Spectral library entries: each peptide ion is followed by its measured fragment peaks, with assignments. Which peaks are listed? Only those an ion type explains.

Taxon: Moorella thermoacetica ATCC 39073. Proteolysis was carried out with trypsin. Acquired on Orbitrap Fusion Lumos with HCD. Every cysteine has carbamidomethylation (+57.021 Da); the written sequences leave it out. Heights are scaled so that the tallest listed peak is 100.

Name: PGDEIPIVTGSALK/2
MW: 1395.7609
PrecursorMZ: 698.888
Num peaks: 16
129.102 9 y1-H2O
130.087 5 y1-NH3
147.113 8 y1
270.109 22 b3
358.160 9 int(DEI)
371.154 8 a4
381.144 6 b4-H2O
399.151 55 b4
475.289 6 y5
512.234 16 b5
576.334 12 y6
675.404 8 y7
788.485 7 y8
885.541 100 y9
998.616 7 y10
1299.710 5 y13
Estimated confidence: almost certain, 99%

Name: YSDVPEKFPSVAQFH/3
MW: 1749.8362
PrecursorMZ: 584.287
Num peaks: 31
110.072 13 immonium H
120.081 15 immonium F
136.076 100 immonium Y
156.077 27 y1
169.098 6 int(SV-H2O)
187.107 11 int(SV)
197.129 7 int(VP)
199.108 9 int(PE-CO)
223.108 19 a2
227.103 15 int(PE)
240.133 17 int(EK-H2O)
251.102 11 b2
258.147 5 int(EK)
303.146 12 y2
348.119 18 b3-H2O
355.198 22 int(PEK)
366.130 35 b3
393.200 10 y7 2+
502.265 30 int(PEKF)
530.783 5 y9 2+
601.313 6 y5
630.328 9 int(PSVAQF)
635.319 12 y11-NH3 2+
643.830 32 y11 2+
688.345 10 y6
767.396 6 y7-H2O
785.397 55 y7
932.464 19 y8
966.472 6 b8
1060.550 8 y9
1286.651 6 y11
Estimated confidence: almost certain, 99%

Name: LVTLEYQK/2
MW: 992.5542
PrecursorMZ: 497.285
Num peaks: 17
129.102 33 y1-H2O
130.087 8 y1-NH3
136.076 16 immonium Y
147.113 14 y1
185.165 100 a2
213.160 29 b2
257.160 7 y2-H2O
258.144 13 y2-NH3
275.171 14 y2
344.183 18 int(TLE)
438.236 26 y3
507.244 6 int(TLEY)
549.266 6 y4-H2O
567.277 23 y4
680.363 15 y5
781.409 96 y6
880.479 15 y7
Estimated confidence: almost certain, 99%

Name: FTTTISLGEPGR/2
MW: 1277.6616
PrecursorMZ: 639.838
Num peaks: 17
120.081 20 immonium F
175.120 13 y1
201.123 5 int(IS)
221.129 17 a2
231.113 11 b2-H2O
249.124 13 b2
312.166 11 y3-NH3
329.194 31 y3
332.160 9 b3-H2O
349.183 6 y7-H2O 2+
433.208 17 b4-H2O
628.344 21 y6
715.374 100 y7
828.460 32 y8
929.503 29 y9
1030.557 36 y10
1131.600 5 y11
Estimated confidence: almost certain, 99%